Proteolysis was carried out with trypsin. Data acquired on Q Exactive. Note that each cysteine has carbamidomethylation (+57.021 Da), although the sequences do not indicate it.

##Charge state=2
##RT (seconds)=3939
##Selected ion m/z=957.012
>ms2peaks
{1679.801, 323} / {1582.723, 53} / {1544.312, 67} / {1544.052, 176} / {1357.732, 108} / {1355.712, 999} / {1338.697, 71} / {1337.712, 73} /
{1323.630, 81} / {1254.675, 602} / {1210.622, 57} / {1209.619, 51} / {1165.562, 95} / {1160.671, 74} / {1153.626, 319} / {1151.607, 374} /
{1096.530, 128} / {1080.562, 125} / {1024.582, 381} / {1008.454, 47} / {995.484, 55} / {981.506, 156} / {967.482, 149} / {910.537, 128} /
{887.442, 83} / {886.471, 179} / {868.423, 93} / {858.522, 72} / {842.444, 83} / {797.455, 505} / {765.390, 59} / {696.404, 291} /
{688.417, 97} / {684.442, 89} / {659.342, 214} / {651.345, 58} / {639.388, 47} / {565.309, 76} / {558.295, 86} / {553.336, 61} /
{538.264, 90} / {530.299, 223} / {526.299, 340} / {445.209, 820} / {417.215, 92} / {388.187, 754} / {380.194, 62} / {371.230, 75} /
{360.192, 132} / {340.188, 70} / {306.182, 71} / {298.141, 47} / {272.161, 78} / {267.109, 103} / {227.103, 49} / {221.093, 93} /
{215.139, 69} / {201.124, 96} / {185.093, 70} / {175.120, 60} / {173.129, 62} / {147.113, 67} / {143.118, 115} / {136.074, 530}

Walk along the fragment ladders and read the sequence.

The 2+ precursor at m/z 957.012 corresponds to a neutral mass of 1912.009 Da.

We read the y series from the C-terminus, starting from water plus a proton (19.018):
y1 147.113: +128.095 = K
y? 526.299: +379.186 = a gap (residues unknown)
y? 639.388: +113.089 = L/I
y? 696.404: +57.016 = G
y? 797.455: +101.051 = T
y? 910.537: +113.082 = L/I
y? 1024.582: +114.045 = N
y? 1153.626: +129.044 = E
y? 1254.675: +101.049 = T
y? 1355.712: +101.037 = T
Step from the final y ion to the whole peptide (MH+): 557.30 = a gap (residues unknown)

Stepping through the b ions from the N-terminus, beginning from a proton (1.007):
b? 388.187: +387.180 = a gap (residues unknown)
b? 445.209: +57.022 = G
b? 558.295: +113.086 = L/I
b? 659.342: +101.047 = T

Partial sequence: <387.180>GLTTENLTGL<379.186>K. L is written for L/I.

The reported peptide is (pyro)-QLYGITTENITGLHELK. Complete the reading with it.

(pyro)-QLY accounts for the 387.180 gap (calc. 387.179).
HEL accounts for the 379.186 gap (calc. 379.186).
The peptide's calculated mass is 1911.994 Da.

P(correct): 0.90
Peak annotations:
Y immonium 136.074
y1 147.113
internal IT 215.139
internal YG 221.093
internal HE 267.109
internal GIT 272.161
a3 360.192
y3-H2O 371.230
internal LHE 380.194
b3 388.187
a4 417.215
b4 445.209
y4 526.299
a5 530.299
b5 558.295
y5 639.388
b6 659.342
y6 696.404
y7 797.455
y8 910.537
y9 1024.582
y10 1153.626
y11 1254.675
y12-H2O 1337.712
y12-NH3 1338.697
y12 1355.712